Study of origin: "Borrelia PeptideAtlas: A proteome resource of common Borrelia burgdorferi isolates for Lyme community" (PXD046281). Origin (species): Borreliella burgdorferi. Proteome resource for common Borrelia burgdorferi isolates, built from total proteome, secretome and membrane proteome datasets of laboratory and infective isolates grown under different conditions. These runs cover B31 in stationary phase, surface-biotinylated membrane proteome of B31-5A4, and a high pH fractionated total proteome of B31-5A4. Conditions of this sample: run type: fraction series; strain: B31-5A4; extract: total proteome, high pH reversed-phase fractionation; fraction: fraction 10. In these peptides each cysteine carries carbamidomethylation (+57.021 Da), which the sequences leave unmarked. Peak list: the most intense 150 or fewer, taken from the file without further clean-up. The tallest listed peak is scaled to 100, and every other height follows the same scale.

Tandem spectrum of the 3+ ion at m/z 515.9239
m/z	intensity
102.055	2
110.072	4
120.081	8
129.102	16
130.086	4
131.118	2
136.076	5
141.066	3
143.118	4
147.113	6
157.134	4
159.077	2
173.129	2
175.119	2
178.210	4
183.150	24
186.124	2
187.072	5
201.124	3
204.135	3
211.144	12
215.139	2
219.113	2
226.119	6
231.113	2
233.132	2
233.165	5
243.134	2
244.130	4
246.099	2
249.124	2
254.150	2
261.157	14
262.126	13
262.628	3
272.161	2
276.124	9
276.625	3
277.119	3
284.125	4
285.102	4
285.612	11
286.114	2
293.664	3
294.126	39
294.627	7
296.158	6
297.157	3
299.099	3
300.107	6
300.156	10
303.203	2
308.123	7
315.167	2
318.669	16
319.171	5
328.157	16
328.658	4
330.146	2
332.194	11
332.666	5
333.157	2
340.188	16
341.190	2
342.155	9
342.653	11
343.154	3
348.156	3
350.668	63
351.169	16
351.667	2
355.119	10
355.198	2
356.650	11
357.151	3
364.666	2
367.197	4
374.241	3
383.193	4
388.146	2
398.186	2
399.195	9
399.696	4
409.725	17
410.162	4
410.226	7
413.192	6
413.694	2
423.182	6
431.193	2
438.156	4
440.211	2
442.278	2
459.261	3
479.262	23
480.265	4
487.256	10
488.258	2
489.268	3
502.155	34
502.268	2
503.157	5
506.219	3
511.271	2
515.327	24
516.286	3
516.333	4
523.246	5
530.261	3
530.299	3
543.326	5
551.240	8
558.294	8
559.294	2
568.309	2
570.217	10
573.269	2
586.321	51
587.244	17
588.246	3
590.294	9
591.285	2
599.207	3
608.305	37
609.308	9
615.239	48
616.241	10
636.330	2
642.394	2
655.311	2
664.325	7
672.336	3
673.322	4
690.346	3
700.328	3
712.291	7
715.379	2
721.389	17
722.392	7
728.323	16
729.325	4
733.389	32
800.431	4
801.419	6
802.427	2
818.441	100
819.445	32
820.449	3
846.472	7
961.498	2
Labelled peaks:
  147.113 y1
  261.157 y2
  332.194 y3
  479.262 y4
  608.305 y5
  721.389 y6
  818.441 y7
  409.725 y7++
  355.119 b3
  502.155 b4
  615.239 b5
  308.123 b5++
  728.323 b6
  364.666 b6++
  413.192 b7++
  700.328 b12++
  129.102 y1-H2O
  130.086 y1-NH3
  244.130 y2-NH3
  315.167 y3-NH3
  590.294 y5-H2O
  800.431 y7-H2O
  801.419 y7-NH3
  438.156 b4-CH4SO
  551.240 b5-CH4SO
  664.325 b6-CH4SO
  587.244 a5
  330.146 int EFA-H2O
  333.157 int FAN
  340.188 int PIE
  348.156 int EFA
  398.186 int HM(ox)I
  487.256 int PIEF
  511.271 int HM(ox)IL
  558.294 int PIEFA
  672.336 int PIEFAN
  102.055 imm. E
  110.072 imm. H
  120.081 imm. F
  341.190 int PIE isotope
  410.226 y7++ isotope
  413.694 b7++ isotope
  480.265 y4 isotope
  488.258 int PIEF isotope
  503.157 b4 isotope
  559.294 int PIEFA isotope
  588.246 a5 isotope
  609.308 y5 isotope
  616.241 b5 isotope
  722.392 y6 isotope
  729.325 b6 isotope
  802.427 y7-NH3 isotope
  819.445 y7 isotope
  820.449 y7 2nd isotope
Peptide: GCHM(ox)ILPIEFANK (secure)
Molecular formula: C68H108N18O19S2
Calculated mass: 1544.7480 Da
Share of listed intensity explained: 48%